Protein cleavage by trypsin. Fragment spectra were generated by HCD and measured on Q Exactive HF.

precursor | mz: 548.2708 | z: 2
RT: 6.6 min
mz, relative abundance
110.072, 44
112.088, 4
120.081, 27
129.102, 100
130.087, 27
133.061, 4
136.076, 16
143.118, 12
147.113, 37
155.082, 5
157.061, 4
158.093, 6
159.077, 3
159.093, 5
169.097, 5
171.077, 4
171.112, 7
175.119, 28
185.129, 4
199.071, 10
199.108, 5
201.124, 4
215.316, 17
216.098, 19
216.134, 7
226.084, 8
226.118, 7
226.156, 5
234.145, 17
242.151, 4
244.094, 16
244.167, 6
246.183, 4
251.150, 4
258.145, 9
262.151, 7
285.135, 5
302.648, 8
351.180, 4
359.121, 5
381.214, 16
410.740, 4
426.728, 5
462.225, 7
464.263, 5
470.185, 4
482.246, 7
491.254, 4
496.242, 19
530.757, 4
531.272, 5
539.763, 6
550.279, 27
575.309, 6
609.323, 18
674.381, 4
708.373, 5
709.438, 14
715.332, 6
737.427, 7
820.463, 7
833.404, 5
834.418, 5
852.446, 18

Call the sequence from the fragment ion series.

The precursor sits at m/z 548.2708 with charge 2+, so the neutral mass is 1094.527 Da.

Stepping through the y ions from the C-terminus, beginning from water plus a proton (19.018):
y1 147.113: +128.095 = K
y2 234.145: +87.032 = S
y3 381.214: +147.069 = F
y4 496.242: +115.028 = D
y5 609.323: +113.081 = L/I
y6 737.427: +128.104 = K
y7 852.446: +115.019 = D
Step from the last y ion to MH+: 243.09 = a gap that may be D + Q, or E + N, or G + W (this step gives no order)

b-ion ladder, read starting at the N-terminus, from a single proton (1.007):
b2 244.094: +243.087 = a gap that may be D + Q, or E + N, or G + W (this step gives no order)
b3 359.121: +115.027 = D
b? 715.332: +356.211 = an unresolved gap
Remaining mass between the last b ion and MH+ - H2O: 362.19 = an unresolved gap

So far the sequence reads <gap 243.087>DKLDFSK, with masses in place of the unread parts. Leu and Ile weigh the same, so both are written L.

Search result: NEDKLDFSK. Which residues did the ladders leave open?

Gap 243.087 -> NE (243.086)
Total: 1094.524 Da calculated, 1094.527 Da from the precursor.

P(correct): 0.99
Peak assignments: Imm-F = 120.08, y1-H2O+ = 129.10, y1-NH3+ = 130.09, y1+ = 147.11, a2+ = 216.10, y2-H2O+ = 216.13, b2-H2O+ = 226.08, y2+ = 234.15, b2+ = 244.09, b3+ = 359.12, y3+ = 381.21, y7++ = 426.73, b4-NH3+ = 470.19, y8-H2O++ = 482.25, y8++ = 491.25, y4+ = 496.24, precursor-NH3++ = 539.76, y5+ = 609.32, b6+ = 715.33, y6+ = 737.43, y7+ = 852.45